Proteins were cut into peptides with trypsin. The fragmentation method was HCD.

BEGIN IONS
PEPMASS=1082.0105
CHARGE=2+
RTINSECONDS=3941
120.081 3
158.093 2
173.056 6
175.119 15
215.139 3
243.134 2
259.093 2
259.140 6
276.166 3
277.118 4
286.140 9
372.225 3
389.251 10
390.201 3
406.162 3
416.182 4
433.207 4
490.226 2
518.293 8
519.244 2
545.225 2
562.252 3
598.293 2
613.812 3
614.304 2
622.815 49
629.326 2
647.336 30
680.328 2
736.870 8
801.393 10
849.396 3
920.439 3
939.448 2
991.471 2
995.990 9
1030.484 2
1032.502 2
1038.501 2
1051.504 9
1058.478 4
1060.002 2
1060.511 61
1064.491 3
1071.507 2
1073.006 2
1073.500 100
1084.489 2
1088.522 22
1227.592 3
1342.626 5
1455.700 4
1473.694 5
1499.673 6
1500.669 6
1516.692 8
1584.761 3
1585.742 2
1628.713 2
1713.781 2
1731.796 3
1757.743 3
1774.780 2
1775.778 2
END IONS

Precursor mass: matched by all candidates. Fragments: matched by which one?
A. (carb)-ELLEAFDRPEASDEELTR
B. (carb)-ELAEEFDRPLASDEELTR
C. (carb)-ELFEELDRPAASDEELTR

Candidate C, (carb)-ELFEELDRPAASDEELTR. Matches (b and y ions) = 13 for A, 13 for B and 21 for C.

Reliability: 99%
Explained peaks:
120.081,F immonium
158.093,y1-NH3
173.056,b1
175.119,y1
215.139,internal LT
243.134,internal EL
259.093,internal EE
259.140,y2-NH3
276.166,y2
277.118,internal FE
286.140,b2
372.225,y3-NH3
389.251,y3
390.201,internal LFE
406.162,internal FEE
433.207,b3
518.293,y4
519.244,internal LFEE
562.252,b4
613.812,y11-H2O^2+
614.304,y11-NH3^2+
622.815,y11^2+
629.326,y5-H2O
647.336,y5
680.328,y12^2+
736.870,y13^2+
801.393,y14^2+
849.396,y7
920.439,y8
939.448,y16^2+
991.471,y9
995.990,y17^2+
1058.478,b8-NH3
1073.006,parent-H2O^2+
1073.500,parent-NH3^2+
1088.522,y10
1227.592,y11-NH3
1342.626,y12-NH3
1455.700,y13-NH3
1499.673,b13-NH3
1500.669,b13-NH3 isotope
1516.692,b13
1584.761,y14-NH3
1628.713,b14-NH3
1713.781,y15-NH3
1757.743,b15-NH3
1774.780,b15
1775.778,b15 isotope